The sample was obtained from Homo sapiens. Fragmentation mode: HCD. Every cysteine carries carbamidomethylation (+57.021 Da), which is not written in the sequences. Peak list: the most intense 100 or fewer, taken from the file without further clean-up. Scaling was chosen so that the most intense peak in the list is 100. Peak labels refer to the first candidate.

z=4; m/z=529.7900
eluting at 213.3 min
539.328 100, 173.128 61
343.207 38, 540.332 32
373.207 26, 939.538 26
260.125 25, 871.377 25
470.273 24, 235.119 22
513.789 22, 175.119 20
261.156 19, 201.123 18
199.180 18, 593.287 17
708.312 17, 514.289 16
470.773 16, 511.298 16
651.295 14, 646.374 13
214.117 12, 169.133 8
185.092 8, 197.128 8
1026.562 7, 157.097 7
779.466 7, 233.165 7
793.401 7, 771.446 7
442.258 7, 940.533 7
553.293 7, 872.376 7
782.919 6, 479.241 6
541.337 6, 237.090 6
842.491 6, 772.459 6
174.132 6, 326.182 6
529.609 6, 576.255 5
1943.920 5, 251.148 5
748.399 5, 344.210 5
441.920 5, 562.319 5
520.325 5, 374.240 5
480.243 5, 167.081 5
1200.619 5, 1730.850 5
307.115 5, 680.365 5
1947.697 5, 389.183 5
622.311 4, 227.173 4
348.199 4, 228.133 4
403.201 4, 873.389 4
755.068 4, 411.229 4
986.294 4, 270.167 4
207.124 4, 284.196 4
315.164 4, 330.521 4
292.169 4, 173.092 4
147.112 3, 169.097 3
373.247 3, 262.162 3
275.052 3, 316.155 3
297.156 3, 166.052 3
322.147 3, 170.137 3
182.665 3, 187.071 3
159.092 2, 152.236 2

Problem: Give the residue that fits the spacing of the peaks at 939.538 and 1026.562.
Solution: Subtraction gives 87.024, which matches the residue mass of serine (S) (87.032).

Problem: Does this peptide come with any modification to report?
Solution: No modifications to list.

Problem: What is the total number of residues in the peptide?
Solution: Number of residues: 19.

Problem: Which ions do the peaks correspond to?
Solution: 147.112 y1; 173.128 a2; 174.132 a2+i; 201.123 b2; 261.156 y2; 262.162 y2+i; 348.199 internal LPH; 374.240 y3; 441.920 y12^3; 442.258 y12^3+i; 470.273 y8^2; 470.773 y8^2+i; 479.241 internal PHLM; 511.298 y4; 513.789 y9^2; 514.289 y9^2+i; 553.293 internal PSISPA; 593.287 internal PHLMN; 771.446 y6; 793.401 b7; 842.491 y7; 939.538 y8; 1026.562 y9

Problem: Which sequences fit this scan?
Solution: {"SLPHLMNPSISPAFLHLNK": "99%"}

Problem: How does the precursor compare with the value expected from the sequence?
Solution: The m/z calculates to 529.7898, so the error is +0.5 ppm.

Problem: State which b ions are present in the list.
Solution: b2 and b7.